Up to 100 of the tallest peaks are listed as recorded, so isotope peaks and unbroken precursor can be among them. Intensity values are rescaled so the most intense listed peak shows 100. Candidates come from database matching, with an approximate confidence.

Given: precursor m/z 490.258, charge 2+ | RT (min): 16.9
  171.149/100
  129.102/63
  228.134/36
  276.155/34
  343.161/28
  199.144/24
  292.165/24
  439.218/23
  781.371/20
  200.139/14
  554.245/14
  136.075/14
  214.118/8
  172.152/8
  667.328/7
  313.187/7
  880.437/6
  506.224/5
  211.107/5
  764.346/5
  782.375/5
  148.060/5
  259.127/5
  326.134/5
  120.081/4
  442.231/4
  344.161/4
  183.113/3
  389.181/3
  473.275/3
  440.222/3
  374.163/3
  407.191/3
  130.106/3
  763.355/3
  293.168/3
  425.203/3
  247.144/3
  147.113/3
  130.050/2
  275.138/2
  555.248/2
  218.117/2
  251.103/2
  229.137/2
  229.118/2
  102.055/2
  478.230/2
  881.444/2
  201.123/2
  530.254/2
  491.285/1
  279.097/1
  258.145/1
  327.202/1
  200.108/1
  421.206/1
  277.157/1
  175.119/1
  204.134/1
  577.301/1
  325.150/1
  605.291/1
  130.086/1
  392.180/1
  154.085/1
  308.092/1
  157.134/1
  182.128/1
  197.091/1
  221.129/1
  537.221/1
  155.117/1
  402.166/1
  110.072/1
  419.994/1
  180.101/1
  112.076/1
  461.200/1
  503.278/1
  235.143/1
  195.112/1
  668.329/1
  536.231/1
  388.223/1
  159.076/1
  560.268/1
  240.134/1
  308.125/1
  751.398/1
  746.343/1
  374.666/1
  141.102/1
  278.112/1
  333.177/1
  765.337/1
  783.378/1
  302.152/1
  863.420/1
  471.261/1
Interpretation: VVNLDYKE
Match confidence: 99%
Calculated mass: 978.5022 Da
Explained intensity: 75%
Cleavages seen: 7 of 7
From protein: Allergen Asp f 4 (AFUA_2G03830, O60024)
Protein positions: 315-322
Observed mass: 978.501 Da
Cleavage: one end was not made by the enzyme
Ion assignments:
148.06  y1
276.16  y2
439.22  y3
554.25  y4
667.33  y5
781.37  y6
880.44  y7
199.14  b2
313.19  b3
130.05  y1-H2O
258.15  y2-H2O
259.13  y2-NH3
421.21  y3-H2O
536.23  y4-H2O
537.22  y4-NH3
763.36  y6-H2O
764.35  y6-NH3
863.42  y7-NH3
171.15  a2
200.14  int NL-CO
201.12  int LD-CO
214.12  int VN
228.13  int NL
229.12  int LD
251.10  int DY-CO
279.10  int DY
292.17  int YK
327.20  int VNL
343.16  int NLD
392.18  int LDY
407.19  int DYK
442.23  int VNLD
506.22  int NLDY
102.06  immonium E
136.08  immonium Y
172.15  a2+i
229.14  int NL+i
277.16  y2+i
293.17  int YK+i
344.16  int NLD+i
440.22  y3+i
555.25  y4+i
668.33  y5+i
782.38  y6+i
783.38  y6+2i
881.44  y7+i

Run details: Proteins were subjected to digestion with trypsin. The instrument used was Q Exactive.